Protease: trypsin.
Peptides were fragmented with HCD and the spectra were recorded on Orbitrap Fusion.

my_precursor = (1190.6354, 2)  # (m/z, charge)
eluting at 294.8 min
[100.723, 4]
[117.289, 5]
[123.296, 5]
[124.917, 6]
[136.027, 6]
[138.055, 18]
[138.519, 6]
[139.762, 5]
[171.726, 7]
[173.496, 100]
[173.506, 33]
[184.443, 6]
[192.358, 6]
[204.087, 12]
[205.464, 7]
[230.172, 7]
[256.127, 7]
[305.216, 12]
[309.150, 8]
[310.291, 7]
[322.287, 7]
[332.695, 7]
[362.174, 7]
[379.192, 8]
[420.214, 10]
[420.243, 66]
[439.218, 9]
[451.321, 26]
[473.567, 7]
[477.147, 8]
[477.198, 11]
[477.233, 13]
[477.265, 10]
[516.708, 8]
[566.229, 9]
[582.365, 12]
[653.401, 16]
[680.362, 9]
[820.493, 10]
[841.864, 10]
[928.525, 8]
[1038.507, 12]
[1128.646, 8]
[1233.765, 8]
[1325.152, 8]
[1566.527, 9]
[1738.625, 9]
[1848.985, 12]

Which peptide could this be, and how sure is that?
[TMTpro]-DPYTEQTISLFQAMK[TMTpro]
Confidence: 99%

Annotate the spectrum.
m/z 451.321: y1 +K[TMTpro]
m/z 582.365: y2 +M
m/z 653.401: y3 +A
m/z 928.525: y5 +FQ
m/z 1128.646: y7 +SL
m/z 420.243: b1 +[TMTpro]-D
m/z 680.362: b3 +PY
m/z 1038.507: b6 +TEQ
m/z 362.174: internal-PYT
m/z 305.216: whole tag

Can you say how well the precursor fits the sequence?
Against the calculated m/z of 1190.6393, the error is -3.3 ppm.

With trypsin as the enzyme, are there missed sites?
Missed cleavages: none.

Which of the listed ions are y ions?
y1, y2, y3, y5 and y7.

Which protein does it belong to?
Plectin (Plec, Q9QXS1), residues 3917 to 3931.